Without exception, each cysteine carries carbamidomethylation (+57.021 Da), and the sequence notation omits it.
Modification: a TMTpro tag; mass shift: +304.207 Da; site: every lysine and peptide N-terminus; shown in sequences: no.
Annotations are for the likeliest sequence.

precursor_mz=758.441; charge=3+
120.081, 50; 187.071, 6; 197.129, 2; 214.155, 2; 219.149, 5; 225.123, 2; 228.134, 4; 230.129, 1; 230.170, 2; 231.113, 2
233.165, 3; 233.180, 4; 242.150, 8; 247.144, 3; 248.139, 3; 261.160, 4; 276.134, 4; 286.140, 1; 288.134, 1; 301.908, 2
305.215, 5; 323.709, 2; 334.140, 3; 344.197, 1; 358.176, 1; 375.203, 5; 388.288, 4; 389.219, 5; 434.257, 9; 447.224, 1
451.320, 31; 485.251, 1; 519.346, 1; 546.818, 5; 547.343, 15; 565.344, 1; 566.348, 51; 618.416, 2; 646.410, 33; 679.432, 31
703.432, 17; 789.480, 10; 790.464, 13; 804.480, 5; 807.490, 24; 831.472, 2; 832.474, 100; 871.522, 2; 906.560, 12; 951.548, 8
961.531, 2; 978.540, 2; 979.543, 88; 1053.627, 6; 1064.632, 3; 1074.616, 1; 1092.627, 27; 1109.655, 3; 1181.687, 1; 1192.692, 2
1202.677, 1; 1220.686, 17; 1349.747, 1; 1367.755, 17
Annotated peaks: 451.320 -> y1 +K, 566.348 -> y2 +D, 679.432 -> y3 +L, 807.490 -> y4 +Q, 906.560 -> y5 +V, 1053.627 -> y6 +F, 1181.687 -> y7 +Q, 434.257 -> b1 +E, 547.343 -> b2 +L, 646.410 -> b3 +V, 703.432 -> b4 +G, 832.474 -> b5 +E, 979.543 -> b6 +F, 1092.627 -> b7 +L, 1220.686 -> b8 +Q, 1367.755 -> b9 +F, 789.480 -> y4-H2O, 790.464 -> y4-NH3, 961.531 -> b6-H2O, 1074.616 -> b7-H2O, 1202.677 -> b8-H2O, 1349.747 -> b9-H2O, 519.346 -> a2, 618.416 -> a3, 804.480 -> a5, 951.548 -> a6, 1064.632 -> a7, 1192.692 -> a8, 187.071 -> int. GE, 214.155 -> int. LQ-CO, 219.149 -> int. FV-CO, 228.134 -> int. VQ, 233.165 -> int. FL-CO, 242.150 -> int. LQ, 247.144 -> int. FV, 248.139 -> int. QF-CO, 261.160 -> int. FL, 276.134 -> int. QF, 286.140 -> int. VGE, 334.140 -> int. GEF, 375.203 -> int. QFV, 389.219 -> int. FLQ, 447.224 -> int. GEFL, 120.081 -> immonium F, 305.215 -> whole tag
Candidate: ELVGEFLQFVQLDK, very strong, 99%
Calculated monoisotopic mass: 2272.2964 Da; Matched intensity: 94%; Order taken from the database: none

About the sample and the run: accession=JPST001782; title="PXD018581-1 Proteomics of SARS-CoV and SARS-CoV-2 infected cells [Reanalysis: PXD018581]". The protein sample was treated with trypsin for digestion. Instrument = Q Exactive HF-X.